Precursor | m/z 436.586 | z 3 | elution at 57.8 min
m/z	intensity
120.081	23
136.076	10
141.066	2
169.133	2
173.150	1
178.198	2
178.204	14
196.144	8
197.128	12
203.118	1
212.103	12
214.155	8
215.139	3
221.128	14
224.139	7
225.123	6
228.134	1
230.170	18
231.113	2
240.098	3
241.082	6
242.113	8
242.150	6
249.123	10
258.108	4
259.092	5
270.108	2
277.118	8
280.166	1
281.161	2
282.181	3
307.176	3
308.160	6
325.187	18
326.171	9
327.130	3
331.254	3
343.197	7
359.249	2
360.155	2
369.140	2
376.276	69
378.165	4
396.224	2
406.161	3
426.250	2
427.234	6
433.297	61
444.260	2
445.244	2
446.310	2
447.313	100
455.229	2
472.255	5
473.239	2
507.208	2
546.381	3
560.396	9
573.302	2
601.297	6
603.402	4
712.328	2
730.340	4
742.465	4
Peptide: QLTFEEIAK(tmt)
Estimated confidence: 99%
Modified residues: a TMT 6/10/11-plex tag on K9
Elemental formula: C57[13C]4H99N12[15N]O18
Calculated mass: 1306.7336 Da
Protein match: 26S proteasome non-ATPase regulatory subunit 13 (Psmd13, Q9WVJ2)
Species: Mus musculus
Observed mass: 1306.736 Da
Assigned peaks:
120.081	23	F immonium
136.076	10	unassigned
141.066	2	unassigned
169.133	2	unassigned
173.150	1	unassigned
178.198	2	unassigned
178.204	14	unassigned
196.144	8	unassigned
197.128	12	internal LT-H2O
203.118	1	unassigned
212.103	12	unassigned
214.155	8	a2
215.139	3	internal LT
221.128	14	internal TF-CO
224.139	7	b2-H2O
225.123	6	b2-NH3
228.134	1	unassigned
230.170	18	intact tag
231.113	2	internal TF-H2O
240.098	3	unassigned
241.082	6	internal EE-H2O
242.113	8	unassigned
242.150	6	b2
249.123	10	internal TF
258.108	4	unassigned
259.092	5	internal EE
270.108	2	unassigned
277.118	8	internal FE
280.166	1	unassigned
281.161	2	unassigned
282.181	3	unassigned
307.176	3	unassigned
308.160	6	unassigned
325.187	18	b3-H2O
326.171	9	b3-NH3
327.130	3	unassigned
331.254	3	unassigned
343.197	7	b3
359.249	2	y1-NH3
360.155	2	internal TFE-H2O
369.140	2	unassigned
376.276	69	y1
378.165	4	internal TFE
396.224	2	unassigned
406.161	3	internal FEE
426.250	2	unassigned
427.234	6	unassigned
433.297	61	unassigned
444.260	2	unassigned
445.244	2	unassigned
446.310	2	unassigned
447.313	100	y2
455.229	2	unassigned
472.255	5	b4-H2O
473.239	2	b4-NH3
507.208	2	internal TFEE
546.381	3	unassigned
560.396	9	y3
573.302	2	unassigned
601.297	6	b5-H2O
603.402	4	unassigned
712.328	2	unassigned
730.340	4	b6-H2O
742.465	4	unassigned

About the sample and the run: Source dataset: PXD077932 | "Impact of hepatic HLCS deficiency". Species of origin: Mus musculus. The protease here was trypsin. Instrument used: Orbitrap Fusion Lumos. Fragmentation used: HCD.